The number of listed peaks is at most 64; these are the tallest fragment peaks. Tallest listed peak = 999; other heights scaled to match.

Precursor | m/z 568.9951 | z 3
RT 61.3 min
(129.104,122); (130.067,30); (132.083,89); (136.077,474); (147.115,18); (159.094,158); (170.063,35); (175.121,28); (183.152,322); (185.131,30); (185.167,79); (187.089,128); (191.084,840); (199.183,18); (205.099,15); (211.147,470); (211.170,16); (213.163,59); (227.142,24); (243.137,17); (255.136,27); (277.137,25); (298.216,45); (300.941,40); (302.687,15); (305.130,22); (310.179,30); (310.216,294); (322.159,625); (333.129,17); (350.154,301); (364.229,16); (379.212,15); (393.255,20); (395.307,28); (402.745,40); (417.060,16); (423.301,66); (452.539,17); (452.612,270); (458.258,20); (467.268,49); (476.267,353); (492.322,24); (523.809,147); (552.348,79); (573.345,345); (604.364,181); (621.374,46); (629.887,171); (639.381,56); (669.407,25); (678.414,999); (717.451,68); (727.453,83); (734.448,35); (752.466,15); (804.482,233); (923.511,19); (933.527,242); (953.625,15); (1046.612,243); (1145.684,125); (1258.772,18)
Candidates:
#1 YWPLVLESIKPFGR - 98%
Modifications: none | Formula: C84H125N19O19 | Theoretical neutral mass: 1703.9399 Da | Error: +13.8 ppm | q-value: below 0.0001 | Order taken from the database: Y1-W2, F12-G13
Explained peaks: y12^2 = 678.41; a2 = 322.16; imm(Y) = 136.08; internal PL = 211.15; y4 = 476.27; y10^2 = 573.35; internal PL-28 = 183.15; b2 = 350.15; internal PLV = 310.22; y12^3 = 452.61; y9 = 1046.61; y8 = 933.53; y7 = 804.48; y5 = 604.36; y11^2 = 629.89; imm(W) = 159.09; y9^2 = 523.81; y10 = 1145.68; internal PLVLE = 552.35; internal LV-28 = 185.17; y6 = 717.45; internal PLVL = 423.30; internal LV = 213.16; internal PLVLES = 639.38; y8^2 = 467.27; y11-17^2 = 621.37; y7^2 = 402.75; y1 = 175.12; y12-18^2 = 669.41; y8-18^2 = 458.26; y11 = 1258.77; internal LE = 243.14; y3 = 379.21; internal FG = 205.10; y5^2 = 302.69

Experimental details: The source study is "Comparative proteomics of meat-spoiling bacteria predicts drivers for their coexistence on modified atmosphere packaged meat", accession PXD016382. Cells lysed in 8 M urea by bead beating, reduced (DTT), alkylated (chloroacetamide), trypsin digested, desalted; nanoLC C18 50 min gradient on Q Exactive HF-X, DDA, HCD, positive mode, label-free quantification. Sample conditions: material: bacterial cells; medium: meat simulation medium; time: exponential growth phase. Enzymatic digestion was performed using trypsin. Fragmentation was carried out by HCD, with Q Exactive HF-X as the instrument.